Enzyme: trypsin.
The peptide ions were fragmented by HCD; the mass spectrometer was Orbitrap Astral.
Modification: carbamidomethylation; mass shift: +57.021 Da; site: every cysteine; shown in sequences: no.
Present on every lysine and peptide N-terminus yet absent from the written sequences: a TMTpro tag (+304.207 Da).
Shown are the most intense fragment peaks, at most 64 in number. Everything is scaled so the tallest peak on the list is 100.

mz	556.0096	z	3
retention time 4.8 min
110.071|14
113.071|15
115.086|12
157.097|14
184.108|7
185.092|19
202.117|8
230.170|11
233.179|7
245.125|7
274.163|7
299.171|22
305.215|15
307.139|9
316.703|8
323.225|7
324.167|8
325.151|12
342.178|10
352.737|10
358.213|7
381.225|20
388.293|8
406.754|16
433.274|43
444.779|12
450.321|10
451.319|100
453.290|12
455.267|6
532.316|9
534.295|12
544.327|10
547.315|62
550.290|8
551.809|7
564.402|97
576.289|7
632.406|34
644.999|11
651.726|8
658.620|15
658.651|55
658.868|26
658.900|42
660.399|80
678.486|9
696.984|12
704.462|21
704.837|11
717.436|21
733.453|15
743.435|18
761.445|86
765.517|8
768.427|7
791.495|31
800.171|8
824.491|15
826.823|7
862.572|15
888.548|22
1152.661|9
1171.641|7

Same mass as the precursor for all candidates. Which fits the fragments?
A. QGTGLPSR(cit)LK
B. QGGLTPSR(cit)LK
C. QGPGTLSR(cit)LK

Pick B, QGGLTPSR(cit)LK.

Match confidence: 90%
Peak labels:
int(PS-CO): 157.097
int(PS): 185.092
int(SR(cit)): 245.125
intact tag: 305.215
int(PSR(cit)-H2O): 324.167
int(PSR(cit)): 342.178
y3-NH3²⁺: 352.737
b1: 433.274
y5-NH3²⁺: 444.779
y1: 451.319
y5²⁺: 453.290
b3: 547.315
b8²⁺: 551.809
y2: 564.402
a4: 632.406
b4: 660.399
y3-NH3: 704.462
a5: 733.453
b5-H2O: 743.435
b5: 761.445
y4-NH3: 791.495
y5-NH3: 888.548